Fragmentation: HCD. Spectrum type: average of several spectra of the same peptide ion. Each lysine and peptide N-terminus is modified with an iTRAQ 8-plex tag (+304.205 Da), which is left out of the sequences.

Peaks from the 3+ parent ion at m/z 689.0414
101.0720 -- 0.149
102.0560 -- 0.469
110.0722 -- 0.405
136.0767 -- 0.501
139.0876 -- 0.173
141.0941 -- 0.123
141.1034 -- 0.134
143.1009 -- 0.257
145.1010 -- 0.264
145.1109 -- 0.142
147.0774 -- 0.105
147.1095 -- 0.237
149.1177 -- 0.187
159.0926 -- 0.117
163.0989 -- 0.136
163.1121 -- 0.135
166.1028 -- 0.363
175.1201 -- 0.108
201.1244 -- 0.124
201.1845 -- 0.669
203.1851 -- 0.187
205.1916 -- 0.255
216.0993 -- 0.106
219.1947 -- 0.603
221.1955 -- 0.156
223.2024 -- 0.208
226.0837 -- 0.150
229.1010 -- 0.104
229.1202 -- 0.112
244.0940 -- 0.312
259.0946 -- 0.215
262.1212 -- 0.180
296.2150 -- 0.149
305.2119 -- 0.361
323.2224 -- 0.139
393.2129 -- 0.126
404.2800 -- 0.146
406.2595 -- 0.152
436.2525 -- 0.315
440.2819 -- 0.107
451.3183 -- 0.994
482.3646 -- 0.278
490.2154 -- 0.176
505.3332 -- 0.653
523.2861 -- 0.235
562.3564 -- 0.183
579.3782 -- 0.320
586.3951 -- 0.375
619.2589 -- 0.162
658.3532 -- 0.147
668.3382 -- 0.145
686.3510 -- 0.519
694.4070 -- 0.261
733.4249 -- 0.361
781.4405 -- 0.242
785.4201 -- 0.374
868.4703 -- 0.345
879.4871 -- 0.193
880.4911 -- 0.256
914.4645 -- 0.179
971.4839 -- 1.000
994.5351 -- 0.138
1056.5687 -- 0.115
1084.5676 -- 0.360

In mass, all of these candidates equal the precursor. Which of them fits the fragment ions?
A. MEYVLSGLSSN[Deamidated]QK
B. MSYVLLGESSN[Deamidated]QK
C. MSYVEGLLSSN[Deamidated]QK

C - MSYVEGLLSSN[Deamidated]QK. For the b and y ions, the match counts are 7 for A, 9 for B and 12 for C.

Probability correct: 0.99
Assignments:
101.0720: Imm-Q
102.0560: Imm-E
136.0767: Imm-Y
305.2119: cleaved tag
436.2525: b1
451.3183: y1
523.2861: b2
562.3564: y2-NH3
579.3782: y2
658.3532: a3
668.3382: b3-H2O
686.3510: b3
694.4070: y3
781.4405: y4
785.4201: b4
868.4703: y5
914.4645: b5
971.4839: b6
1056.5687: a7
1084.5676: b7